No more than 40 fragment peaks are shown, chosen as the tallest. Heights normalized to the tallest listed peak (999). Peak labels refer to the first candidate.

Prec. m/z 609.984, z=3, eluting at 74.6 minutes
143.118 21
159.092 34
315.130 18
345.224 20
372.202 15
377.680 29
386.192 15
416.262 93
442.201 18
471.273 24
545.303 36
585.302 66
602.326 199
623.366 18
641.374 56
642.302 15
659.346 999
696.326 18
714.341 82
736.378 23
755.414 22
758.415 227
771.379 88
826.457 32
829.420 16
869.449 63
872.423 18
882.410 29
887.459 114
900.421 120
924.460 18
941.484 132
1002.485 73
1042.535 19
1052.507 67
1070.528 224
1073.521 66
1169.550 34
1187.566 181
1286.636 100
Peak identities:
345.22,y3
416.26,y4
545.30,y5
602.33,y6
659.35,y7
758.42,y8
887.46,y9
1002.49,y10
1073.52,y11
1187.57,y12
1286.64,y13
736.38,y15(2+)
829.42,y16(2+)
641.37,b6
755.41,b7
826.46,b8
941.48,b9
1070.53,b10
585.30,b11(2+)
869.45,y9-H2O
1169.55,y12-H2O
623.37,b6-H2O
924.46,b9-NH3
1052.51,b10-H2O
143.12,a2
1042.54,a10
315.13,internal GGEA
372.20,internal WGK
471.27,internal WGKV
159.09,immonium W
Top hit: GLWGKVNADEVGGEALGR
ID confidence: 99%
Competing matches: nothing close
Elemental formula: C79H126N24O26
Share of listed intensity explained: 87%
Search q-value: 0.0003
Order taken from the database: G1-L2, G4-K5, L16-R18

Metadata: The sample was sourced from Mus musculus. Conditions of this sample: strain: CBB6F1; material: mandible (dentary); genotype: wild type; treatment: post-mortem at 21 °C; time: 24 h post-mortem. Proteins were subjected to digestion with trypsin. Spectra from Q Exactive.